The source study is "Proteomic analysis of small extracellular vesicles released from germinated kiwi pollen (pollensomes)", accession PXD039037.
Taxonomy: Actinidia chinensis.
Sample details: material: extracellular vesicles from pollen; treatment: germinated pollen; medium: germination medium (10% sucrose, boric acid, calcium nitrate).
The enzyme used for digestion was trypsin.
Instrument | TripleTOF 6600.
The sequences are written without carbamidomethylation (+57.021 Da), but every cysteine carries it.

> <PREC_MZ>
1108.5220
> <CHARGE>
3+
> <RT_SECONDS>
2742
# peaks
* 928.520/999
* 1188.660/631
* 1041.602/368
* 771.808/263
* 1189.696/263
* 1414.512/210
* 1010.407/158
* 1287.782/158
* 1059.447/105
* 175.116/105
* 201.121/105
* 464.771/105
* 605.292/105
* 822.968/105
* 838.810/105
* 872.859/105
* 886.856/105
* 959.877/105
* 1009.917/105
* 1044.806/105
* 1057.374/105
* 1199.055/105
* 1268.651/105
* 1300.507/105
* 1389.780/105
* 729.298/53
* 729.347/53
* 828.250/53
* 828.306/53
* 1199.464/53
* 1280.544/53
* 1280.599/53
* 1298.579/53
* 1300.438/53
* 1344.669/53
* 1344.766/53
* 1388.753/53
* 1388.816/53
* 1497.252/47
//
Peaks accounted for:
- 175.12: y1 +R
- 928.52: y8
- 464.77: y8++
- 1041.60: y9 +L
- 1188.66: y10 +F
- 1388.82: y12 +TV
- 1199.46: b12
- 1300.51: b13 +T
- 1414.51: b14 +N
- 771.81: b15++ +Q
- 886.86: b17++ +MV
- 828.31: b16-H2O++
- 959.88: b18-NH3++
- 1009.92: b19-H2O++
- 1010.41: b19-NH3++
- 1059.45: b20-H2O++
Likeliest peptide: DGSHLESDGGDETNQMVYTVFLPLIEGPFR - 0.45; else DGSHIESDGGDETNQMVYTVFLPLIEGPFR - 0.45